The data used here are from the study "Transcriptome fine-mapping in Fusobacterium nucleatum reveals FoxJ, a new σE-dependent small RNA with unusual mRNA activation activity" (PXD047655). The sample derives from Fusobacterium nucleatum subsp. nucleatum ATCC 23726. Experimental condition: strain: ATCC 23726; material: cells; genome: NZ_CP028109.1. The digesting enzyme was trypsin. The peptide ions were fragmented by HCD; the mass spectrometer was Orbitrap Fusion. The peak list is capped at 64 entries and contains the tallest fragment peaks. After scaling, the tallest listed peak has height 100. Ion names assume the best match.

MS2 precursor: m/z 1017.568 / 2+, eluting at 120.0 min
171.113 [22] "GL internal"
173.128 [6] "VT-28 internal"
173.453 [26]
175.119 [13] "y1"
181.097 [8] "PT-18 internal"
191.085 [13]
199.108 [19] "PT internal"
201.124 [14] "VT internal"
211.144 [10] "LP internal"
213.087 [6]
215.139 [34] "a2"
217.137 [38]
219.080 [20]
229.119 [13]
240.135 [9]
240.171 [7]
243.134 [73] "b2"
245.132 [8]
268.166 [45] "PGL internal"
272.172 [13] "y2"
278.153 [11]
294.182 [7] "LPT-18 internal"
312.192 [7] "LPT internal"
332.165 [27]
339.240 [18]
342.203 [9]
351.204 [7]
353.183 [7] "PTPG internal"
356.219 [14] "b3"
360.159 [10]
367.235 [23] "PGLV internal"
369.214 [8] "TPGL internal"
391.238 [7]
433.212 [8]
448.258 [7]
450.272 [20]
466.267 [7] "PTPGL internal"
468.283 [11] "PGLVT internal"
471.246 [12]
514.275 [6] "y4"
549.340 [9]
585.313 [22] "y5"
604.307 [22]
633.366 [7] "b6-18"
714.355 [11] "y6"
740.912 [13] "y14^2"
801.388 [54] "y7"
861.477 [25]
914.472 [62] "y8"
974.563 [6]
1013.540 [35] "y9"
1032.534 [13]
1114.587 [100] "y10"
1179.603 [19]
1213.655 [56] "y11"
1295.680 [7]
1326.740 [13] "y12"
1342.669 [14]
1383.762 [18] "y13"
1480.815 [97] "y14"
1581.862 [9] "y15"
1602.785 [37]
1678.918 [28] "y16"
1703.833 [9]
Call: LELPTPGLVTVLSEANQPR
ID confidence: 99%
Other candidates: -
Modified residues: none
Calculated mass: 2033.1157 Da
Intensity explained: 67%
Backbone bonds with an ion: 16 of 18
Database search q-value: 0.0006
Observed mass: 2033.121 Da
Cleavage: one end was not made by the enzyme
Order not shown by the fragments: L1-E2, N16-Q17